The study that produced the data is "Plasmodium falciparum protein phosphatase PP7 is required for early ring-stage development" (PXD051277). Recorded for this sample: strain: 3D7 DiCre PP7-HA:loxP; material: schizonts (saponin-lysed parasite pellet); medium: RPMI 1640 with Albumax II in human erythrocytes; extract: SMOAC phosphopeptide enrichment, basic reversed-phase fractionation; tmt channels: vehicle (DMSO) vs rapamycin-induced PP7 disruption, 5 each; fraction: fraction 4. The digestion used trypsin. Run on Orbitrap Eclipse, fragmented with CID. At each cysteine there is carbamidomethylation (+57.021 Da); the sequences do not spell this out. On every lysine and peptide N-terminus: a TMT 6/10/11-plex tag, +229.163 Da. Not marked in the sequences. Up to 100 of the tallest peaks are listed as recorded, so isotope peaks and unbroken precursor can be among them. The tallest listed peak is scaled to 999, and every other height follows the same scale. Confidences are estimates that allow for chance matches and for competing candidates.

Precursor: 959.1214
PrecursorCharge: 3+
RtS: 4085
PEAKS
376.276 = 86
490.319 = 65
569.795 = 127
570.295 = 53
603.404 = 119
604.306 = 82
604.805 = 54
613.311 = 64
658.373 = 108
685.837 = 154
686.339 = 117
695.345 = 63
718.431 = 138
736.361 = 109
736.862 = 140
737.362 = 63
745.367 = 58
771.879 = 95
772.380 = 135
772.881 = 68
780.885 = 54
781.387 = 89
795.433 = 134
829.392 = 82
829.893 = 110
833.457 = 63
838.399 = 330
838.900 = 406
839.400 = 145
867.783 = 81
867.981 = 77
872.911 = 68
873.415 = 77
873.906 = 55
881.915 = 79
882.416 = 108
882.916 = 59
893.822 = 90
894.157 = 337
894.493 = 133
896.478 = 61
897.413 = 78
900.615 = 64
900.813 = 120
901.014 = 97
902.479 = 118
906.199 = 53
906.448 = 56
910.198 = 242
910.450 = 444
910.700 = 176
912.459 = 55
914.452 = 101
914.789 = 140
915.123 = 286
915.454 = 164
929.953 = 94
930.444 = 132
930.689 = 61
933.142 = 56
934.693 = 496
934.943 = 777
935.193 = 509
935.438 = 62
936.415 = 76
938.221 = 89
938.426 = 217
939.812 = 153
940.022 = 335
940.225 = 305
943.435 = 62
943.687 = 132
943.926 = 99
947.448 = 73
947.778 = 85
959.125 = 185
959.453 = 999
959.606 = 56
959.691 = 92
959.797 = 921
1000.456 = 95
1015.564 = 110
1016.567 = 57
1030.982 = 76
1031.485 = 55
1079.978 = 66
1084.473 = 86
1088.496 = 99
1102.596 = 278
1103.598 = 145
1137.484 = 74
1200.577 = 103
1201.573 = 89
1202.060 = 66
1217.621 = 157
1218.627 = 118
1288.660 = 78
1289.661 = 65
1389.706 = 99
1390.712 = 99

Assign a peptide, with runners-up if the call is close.
NSNIHTNQSYTADSIS(ph)DDLNK - 99%

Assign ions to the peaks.
376.276  y_1
490.319  y_2
569.795  b_8^2+
570.295  b_8^2+ iso1
603.404  y_3
604.306  b_9-H2O^2+
604.805  b_9-H2O^2+ iso1
613.311  b_9^2+
658.373  b_4
685.837  b_10-H2O^2+
686.339  b_10-H2O^2+ iso1
718.431  y_4
736.361  b_11-H2O^2+
736.862  b_11-H2O^2+ iso1
737.362  b_11-H2O^2+ iso2
745.367  b_11^2+
771.879  b_12-H2O^2+
772.380  b_12-H2O^2+ iso1
772.881  b_12-H2O^2+ iso2
780.885  b_12^2+
781.387  b_12^2+ iso1
795.433  b_5
829.392  b_13-H2O^2+
829.893  b_13-NH3^2+
833.457  y_5
838.399  b_13^2+
838.900  b_13^2+ iso1
839.400  b_13^2+ iso2
872.911  b_14-H2O^2+
873.415  b_14-H2O^2+ iso1
881.915  b_14^2+
882.416  b_14^2+ iso1
882.916  b_14^2+ iso2
896.478  b_6
902.479  y_6-H3PO4
929.953  b_15-NH3^2+
959.125  precursor^3+
1000.456  y_6
1015.564  y_7-H3PO4
1016.567  y_7-H3PO4 iso1
1102.596  y_8-H3PO4
1103.598  y_8-H3PO4 iso1
1200.577  y_8
1201.573  y_8 iso1
1217.621  y_9-H3PO4
1218.627  y_9-H3PO4 iso1
1288.660  y_10-H3PO4
1289.661  y_10-H3PO4 iso1
1389.706  y_11-H3PO4
1390.712  y_11-H3PO4 iso1

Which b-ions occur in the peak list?
b4, b5, b6, b8, b9, b11, b12, b13 and b14.

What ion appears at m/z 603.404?
The signal at m/z 603.404 corresponds to y_3, namely the last 3 residues (LNK), charge 1+.

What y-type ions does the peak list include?
y1, y2, y3, y4, y5, y6 and y8.

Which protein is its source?
Uncharacterized protein (PF3D7_0203600, O96137), residues 157 to 177.